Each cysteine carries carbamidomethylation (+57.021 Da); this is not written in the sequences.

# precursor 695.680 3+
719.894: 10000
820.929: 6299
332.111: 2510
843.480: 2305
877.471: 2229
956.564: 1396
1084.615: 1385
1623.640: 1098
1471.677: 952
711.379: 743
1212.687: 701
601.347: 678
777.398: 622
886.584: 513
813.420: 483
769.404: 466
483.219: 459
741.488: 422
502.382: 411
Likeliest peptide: SDEISDPEQQIKNANQIR
Estimated confidence: near certain, 99%
Formula: C85H141N27O34
Calculated mass: 2084.0134 Da
Intensity explained: 87%
Bond coverage: 9 of 17
Measured neutral mass: 2084.018 Da
Residues the ladder does not order: S1-E3, P7-E8, K12-N13, A14-R18
Peaks accounted for:
719.894: 10000 [y12^2+]
820.929: 6299 [y14^2+]
332.111: 2510 [b3]
843.480: 2305 [y7]
877.471: 2229 [y15^2+]
956.564: 1396 [y8]
1084.615: 1385 [y9]
1623.640: 1098 [n/a]
1471.677: 952 [n/a]
711.379: 743 [y12-NH3^2+]
1212.687: 701 [y10]
601.347: 678 [y5]
777.398: 622 [y13^2+]
886.584: 513 [n/a]
813.420: 483 [n/a]
769.404: 466 [n/a]
483.219: 459 [int PEQQ]
741.488: 422 [n/a]
502.382: 411 [n/a]

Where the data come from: Source organism: Arabidopsis thaliana. The sample: strain: Col-0; time: 2.5 weeks growth; medium: soil, 16 hour photoperiod. Proteins were cut into peptides with trypsin. Instrument for these spectra: Q Exactive.